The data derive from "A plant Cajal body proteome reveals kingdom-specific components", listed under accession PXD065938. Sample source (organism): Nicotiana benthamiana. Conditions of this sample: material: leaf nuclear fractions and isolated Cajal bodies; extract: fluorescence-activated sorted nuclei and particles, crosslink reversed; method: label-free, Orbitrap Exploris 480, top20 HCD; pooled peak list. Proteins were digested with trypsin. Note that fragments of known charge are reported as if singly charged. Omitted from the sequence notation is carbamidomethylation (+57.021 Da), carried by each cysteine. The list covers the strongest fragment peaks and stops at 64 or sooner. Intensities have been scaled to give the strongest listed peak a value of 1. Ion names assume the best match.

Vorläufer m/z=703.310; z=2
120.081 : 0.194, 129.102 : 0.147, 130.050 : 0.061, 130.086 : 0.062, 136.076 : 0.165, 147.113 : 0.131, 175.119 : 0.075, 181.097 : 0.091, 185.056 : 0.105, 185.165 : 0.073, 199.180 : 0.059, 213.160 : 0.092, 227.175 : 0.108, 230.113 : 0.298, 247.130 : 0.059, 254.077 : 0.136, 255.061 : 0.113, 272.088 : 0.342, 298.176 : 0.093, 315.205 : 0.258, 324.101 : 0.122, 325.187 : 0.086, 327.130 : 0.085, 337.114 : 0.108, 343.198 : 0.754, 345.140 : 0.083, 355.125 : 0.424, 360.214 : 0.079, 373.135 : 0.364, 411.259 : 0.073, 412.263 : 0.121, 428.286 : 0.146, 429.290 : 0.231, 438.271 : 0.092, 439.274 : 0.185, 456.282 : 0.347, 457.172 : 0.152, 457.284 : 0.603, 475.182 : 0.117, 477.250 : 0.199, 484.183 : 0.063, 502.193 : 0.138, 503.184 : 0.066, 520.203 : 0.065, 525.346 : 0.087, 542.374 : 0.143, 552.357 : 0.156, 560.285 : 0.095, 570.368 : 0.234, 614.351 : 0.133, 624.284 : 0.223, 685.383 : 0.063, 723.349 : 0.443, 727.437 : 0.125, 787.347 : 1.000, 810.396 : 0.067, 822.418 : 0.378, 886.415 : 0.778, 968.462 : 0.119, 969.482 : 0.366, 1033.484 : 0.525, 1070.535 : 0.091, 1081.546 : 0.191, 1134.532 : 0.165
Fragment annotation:
147.11,y1 +K
477.25,y4 +CGL
624.28,y5 +M[Oxidation]
787.35,y6 +Y
886.42,y7 +V
1033.48,y8 +F
1134.53,y9 +T
272.09,b2 +[Acetyl]-DN
373.14,b3 +T
520.20,b4 +F
129.10,y1-H2O
130.09,y1-NH3
560.29,y5-CH4SO
723.35,y6-CH4SO
822.42,y7-CH4SO
969.48,y8-CH4SO
1070.54,y9-CH4SO
254.08,b2-H2O
255.06,b2-NH3
355.13,b3-H2O
502.19,b4-H2O
130.05,a1
345.14,a3
120.08,immonium F
136.08,immonium Y
Candidate: [Acetyl]-DNTFVYM[Oxidation]CGLK
Estimated probability: 80%
Lower-ranked matches: something else (prob. 20%)
Precursor neutral mass: 1404.605 Da